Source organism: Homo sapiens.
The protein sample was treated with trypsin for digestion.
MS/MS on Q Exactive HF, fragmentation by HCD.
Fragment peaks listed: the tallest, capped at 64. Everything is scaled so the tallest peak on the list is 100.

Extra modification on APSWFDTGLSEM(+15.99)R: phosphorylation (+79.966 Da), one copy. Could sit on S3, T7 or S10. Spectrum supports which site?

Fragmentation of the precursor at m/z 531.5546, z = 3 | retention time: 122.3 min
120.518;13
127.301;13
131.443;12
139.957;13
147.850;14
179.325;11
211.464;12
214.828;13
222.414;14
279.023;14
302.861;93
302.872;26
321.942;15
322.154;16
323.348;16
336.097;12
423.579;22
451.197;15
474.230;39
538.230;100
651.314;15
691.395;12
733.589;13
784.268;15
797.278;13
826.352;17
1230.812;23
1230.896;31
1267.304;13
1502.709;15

Compatible with b3 at 336.097 and b6 at 784.268: S3. Not compatible: T7. What is seen for y4 at 538.230, y5 at 651.314 and b6 at 784.268 fits S3 and does not fit S10. Site assignment: S3 (APS(+79.97)WFDTGLSEM(+15.99)R).

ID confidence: 0.85
Also possible: APSWFDT(+79.97)GLSEM(+15.99)R 0.15
Fragment matches for the leading candidate:
- y2, 322.154
- y3, 451.197
- y4, 538.230
- y5, 651.314
- b3, 336.097
- b6, 784.268
- y4-64, 474.230